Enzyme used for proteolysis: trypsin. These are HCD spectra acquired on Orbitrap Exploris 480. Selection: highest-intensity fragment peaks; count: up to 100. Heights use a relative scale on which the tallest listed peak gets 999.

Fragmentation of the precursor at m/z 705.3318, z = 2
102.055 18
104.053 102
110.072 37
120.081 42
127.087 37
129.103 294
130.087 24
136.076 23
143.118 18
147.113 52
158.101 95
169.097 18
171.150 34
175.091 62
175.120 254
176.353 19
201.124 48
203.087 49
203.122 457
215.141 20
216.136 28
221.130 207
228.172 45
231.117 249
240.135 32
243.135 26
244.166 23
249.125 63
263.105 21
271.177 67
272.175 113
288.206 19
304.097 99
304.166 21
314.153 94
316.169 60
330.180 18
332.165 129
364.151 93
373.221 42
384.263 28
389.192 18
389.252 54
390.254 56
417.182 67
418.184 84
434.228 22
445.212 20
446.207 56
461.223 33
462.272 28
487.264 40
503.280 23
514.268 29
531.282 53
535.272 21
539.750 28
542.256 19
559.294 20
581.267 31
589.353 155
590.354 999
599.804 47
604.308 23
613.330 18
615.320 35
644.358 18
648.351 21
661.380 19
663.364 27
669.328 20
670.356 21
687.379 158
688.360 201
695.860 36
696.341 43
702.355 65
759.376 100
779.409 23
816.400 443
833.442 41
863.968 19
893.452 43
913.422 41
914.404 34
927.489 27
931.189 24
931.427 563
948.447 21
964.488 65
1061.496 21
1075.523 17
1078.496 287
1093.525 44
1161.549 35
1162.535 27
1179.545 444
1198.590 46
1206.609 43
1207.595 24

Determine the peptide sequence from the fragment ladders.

The precursor at m/z 705.3318 with charge 2+ has a neutral mass of 1408.649 Da.

y series, read from the C-terminus, beginning at water plus a proton (19.018):
y1 175.120: +156.102 = R
y2 272.175: +97.055 = P
y3 373.221: +101.046 = T
y4 487.264: +114.043 = N
y5 615.320: +128.056 = Q
y6 702.355: +87.035 = S
y7 759.376: +57.021 = G
y8 816.400: +57.024 = G
y9 931.427: +115.027 = D
y10 1078.496: +147.069 = F
y11 1179.545: +101.049 = T
From the last y ion to the intact peptide (MH+): 230.11 = a gap consistent with M + V

Starting from a proton (1.007), the b series reads from the N-terminus:
b2 231.117: +230.110 = a gap consistent with E + T, or M + V
b3 332.165: +101.048 = T

Sequence with mass gaps: {230.110}TFDGGSQNTPR.

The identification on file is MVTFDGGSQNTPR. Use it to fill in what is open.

MV weighs 230.109, for the gap of 230.110.
Calculated mass 1408.641 Da; observed 1408.649 Da.

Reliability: secure
Assignments: y1 175.120, y2 272.175, y3 373.221, y4 487.264, y5 615.320, y6 702.355, y7 759.376, y8 816.400, y9 931.427, y10 1078.496, y10++ 539.750, y11 1179.545, b2 231.117, b3 332.165, y9-H2O 913.422, y9-NH3 914.404, y11-H2O++ 581.267, b3-H2O 314.153, b4-H2O 461.223, a2 203.122, int. VT 201.124, int. TF-CO 221.130, int. TF 249.125, int. FD 263.105, int. TFD 364.151, imm M 104.053, imm F 120.081